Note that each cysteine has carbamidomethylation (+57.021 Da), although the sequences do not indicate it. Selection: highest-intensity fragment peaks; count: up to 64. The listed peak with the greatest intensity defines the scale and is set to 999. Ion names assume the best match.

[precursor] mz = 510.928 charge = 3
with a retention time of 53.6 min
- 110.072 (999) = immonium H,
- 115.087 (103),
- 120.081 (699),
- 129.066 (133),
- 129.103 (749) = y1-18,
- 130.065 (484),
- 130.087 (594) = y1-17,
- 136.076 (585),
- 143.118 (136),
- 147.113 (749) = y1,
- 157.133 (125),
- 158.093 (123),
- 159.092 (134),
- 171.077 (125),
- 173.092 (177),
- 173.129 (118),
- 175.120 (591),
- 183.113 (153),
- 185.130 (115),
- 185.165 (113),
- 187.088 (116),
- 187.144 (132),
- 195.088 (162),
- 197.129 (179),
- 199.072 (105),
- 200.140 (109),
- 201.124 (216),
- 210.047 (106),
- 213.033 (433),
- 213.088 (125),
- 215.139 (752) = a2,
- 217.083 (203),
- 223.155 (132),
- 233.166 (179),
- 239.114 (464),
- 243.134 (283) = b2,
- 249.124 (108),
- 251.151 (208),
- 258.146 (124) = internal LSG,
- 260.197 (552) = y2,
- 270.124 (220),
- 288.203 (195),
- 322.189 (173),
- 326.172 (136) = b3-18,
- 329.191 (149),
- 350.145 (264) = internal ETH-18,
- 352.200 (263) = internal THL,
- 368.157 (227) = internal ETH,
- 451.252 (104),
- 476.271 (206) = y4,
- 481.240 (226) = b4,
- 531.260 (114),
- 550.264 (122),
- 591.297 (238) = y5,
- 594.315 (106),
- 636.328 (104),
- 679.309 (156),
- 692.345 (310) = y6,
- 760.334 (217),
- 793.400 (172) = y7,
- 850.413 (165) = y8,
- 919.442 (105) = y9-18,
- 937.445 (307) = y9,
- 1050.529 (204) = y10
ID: LETHLSGTTDSELK
Posterior probability: 99%
Competing matches: none found
PTMs: none | Chemical formula: C64H107N17O26 | Calculated mass: 1529.7573 Da | Share of listed intensity explained: 47% | Source protein: Transcellular chaperone signaling (X)cross tissue (txt-6, B1GRJ8) | Precursor neutral mass: 1529.762 Da

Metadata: The study covers Caenorhabditis elegans and Homo sapiens. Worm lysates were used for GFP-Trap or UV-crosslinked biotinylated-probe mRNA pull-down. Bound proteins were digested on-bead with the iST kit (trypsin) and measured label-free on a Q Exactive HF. Digestion enzyme: trypsin. MS/MS on Q Exactive HF, fragmentation by HCD.